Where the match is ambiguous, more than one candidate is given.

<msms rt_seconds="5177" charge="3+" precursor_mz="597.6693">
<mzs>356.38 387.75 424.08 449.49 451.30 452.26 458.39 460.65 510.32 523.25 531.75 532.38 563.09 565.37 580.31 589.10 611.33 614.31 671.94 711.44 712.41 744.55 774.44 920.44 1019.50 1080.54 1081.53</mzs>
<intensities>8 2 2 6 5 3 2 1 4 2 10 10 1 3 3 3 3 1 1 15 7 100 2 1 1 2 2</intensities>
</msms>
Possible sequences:
- (+304.21)-QSPQTSFPYK(+304.21) (prob. 90%)
Mods: a TMTpro tag on the N-terminus and a TMTpro tag on K10; Calculated mass: 1789.9860 Da; Error: +0.1 ppm; Matched intensity: 28%; Cleavages seen: 3 of 9; Protein match: MAP7 domain-containing protein 3 (MAP7D3, Q8IWC1); Position in protein: 532-541; Taxon: Homo sapiens; Residues the ladder does not order: Q1-T5, S6-F7, P8-Y9
Identified fragments:
- y3^2, 356.38
- b5^2, 424.08
- y1, 451.30
- b6-18^2, 458.39
- b7-18^2, 531.75
- b8-18^2, 580.31
- y3, 711.44
- y3+i, 712.41
- b7, 1080.54
- b7+i, 1081.53

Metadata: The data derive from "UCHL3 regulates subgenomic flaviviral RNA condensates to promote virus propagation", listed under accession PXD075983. Species of origin: Homo sapiens. Sample details: strain: HEK293; material: streptavidin pulldown of cell lysate; extract: biotinylated proteins (BASU proximity labelling, streptavidin enrichment); mixed conditions: ZIKV sfRNA-BoxB or control RNA motif, Zika virus or mock infection. The proteins had been digested by trypsin. Spectra were recorded on Q Exactive HF using CID fragmentation. The fragment scans are low resolution (about ±0.5 m/z).